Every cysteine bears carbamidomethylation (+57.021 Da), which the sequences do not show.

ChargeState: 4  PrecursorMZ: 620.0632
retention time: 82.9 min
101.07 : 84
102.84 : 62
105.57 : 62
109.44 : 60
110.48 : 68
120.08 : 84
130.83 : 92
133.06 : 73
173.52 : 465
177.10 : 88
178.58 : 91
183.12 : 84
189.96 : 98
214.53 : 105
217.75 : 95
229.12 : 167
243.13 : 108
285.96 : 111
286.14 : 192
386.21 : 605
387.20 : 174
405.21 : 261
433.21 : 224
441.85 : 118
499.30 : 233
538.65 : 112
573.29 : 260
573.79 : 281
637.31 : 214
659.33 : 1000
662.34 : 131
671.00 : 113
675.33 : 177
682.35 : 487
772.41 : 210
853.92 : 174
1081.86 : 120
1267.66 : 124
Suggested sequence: LDGFPPGRPSPNNLDQICLPNR (confidence 90%)
PTMs: only the fixed ones
Elemental formula: C107H169N33O33S
Bonds covered: 8 of 21
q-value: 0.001
Protein match: Extracellular matrix protein 1 (ECM1, F6QYS3)
Organism: Equus caballus
Residues whose order the peaks leave open: L1-D2, P5-N13, L14-Q16, P20-R22
Fragment ions:
y5: 659.33
y3: 386.21
y18(3+): 682.35
a4: 405.21
y4: 499.30
b4: 433.21
y6: 772.41
b3: 286.14
b13(2+): 675.33
int. ICL: 387.20
b2: 229.12
Imm-F: 120.08
Imm-Q: 101.07

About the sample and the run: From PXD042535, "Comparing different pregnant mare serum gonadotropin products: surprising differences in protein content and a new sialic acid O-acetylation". Sample species: Equus caballus. Peptides were generated by digestion with trypsin. Data acquired on Q Exactive.